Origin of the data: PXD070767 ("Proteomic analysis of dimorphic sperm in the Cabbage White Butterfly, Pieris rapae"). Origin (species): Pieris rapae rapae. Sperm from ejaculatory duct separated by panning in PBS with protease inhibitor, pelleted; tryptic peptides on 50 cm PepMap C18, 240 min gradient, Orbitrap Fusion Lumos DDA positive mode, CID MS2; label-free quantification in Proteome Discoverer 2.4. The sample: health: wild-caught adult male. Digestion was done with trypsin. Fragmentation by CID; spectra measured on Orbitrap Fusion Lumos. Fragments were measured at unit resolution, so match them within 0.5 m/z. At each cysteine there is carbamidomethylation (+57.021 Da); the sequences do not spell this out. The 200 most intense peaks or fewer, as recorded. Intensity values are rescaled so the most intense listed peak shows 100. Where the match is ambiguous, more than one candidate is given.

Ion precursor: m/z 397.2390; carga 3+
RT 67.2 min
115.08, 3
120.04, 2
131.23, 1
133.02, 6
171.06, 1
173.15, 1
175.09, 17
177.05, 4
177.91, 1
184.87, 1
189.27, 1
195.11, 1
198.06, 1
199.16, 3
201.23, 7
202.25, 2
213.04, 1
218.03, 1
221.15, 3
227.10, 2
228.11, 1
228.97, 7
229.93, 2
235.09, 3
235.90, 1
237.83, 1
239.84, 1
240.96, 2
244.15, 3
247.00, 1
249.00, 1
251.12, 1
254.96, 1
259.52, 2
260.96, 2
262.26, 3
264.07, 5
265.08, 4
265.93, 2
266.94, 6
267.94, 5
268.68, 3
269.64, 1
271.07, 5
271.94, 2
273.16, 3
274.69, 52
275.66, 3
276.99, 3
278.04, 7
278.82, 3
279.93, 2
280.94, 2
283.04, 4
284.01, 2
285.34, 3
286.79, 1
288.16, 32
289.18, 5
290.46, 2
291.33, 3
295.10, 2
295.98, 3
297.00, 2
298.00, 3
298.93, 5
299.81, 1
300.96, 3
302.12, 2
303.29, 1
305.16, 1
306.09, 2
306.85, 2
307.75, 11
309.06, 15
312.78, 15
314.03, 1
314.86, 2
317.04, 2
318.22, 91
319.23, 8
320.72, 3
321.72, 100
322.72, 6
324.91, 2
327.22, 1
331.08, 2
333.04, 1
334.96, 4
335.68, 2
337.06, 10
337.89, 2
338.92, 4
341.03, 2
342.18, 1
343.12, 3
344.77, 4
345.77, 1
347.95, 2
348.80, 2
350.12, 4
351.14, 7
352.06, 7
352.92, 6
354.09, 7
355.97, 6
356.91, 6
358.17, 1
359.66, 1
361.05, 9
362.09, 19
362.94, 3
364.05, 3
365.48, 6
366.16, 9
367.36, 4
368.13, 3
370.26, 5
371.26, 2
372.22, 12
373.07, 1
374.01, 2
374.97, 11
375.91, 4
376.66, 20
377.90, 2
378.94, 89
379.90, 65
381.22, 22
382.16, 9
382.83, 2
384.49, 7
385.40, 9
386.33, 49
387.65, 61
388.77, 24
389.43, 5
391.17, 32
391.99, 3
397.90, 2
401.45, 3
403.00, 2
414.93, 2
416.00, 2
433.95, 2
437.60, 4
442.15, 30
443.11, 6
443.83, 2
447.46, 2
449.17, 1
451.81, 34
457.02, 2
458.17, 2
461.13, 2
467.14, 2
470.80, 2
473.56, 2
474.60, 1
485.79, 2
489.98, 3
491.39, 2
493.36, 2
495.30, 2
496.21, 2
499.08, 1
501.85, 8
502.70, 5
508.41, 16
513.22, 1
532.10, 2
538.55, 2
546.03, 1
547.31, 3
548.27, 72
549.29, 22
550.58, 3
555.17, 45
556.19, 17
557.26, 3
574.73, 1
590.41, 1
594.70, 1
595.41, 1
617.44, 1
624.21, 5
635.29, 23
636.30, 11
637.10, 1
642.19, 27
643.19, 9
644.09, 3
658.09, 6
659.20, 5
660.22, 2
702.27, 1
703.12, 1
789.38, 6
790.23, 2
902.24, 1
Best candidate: RVGEISFILR
Reliability: 99%
Error: -2.3 ppm | Share of listed intensity explained: 47% | Bonds covered: 6 of 9 | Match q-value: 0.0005 | Observed mass: 1188.695 Da | Order not shown by the fragments: R1-E4
Matched peaks: y1 175.09, y4^2 274.69, y2 288.16, b3-H2O 295.10, b6-H2O^2 312.78, y5^2 318.22, b6^2 321.72, y6-NH3^2 or y6-H2O^2 366.16, y6^2 374.97, b7-H2O^2 386.33, precursor-H2O^3 391.17, b4 442.15, b4 13C 443.11, b8^2 451.81, b9^2 or y9-H2O^2 508.41, y4 548.27, y4 13C 549.29, b5 555.17, b5 13C 556.19, y5 635.29, y5 13C 636.30, b6 642.19, b6 13C 643.19, b7 789.38, b7 13C 790.23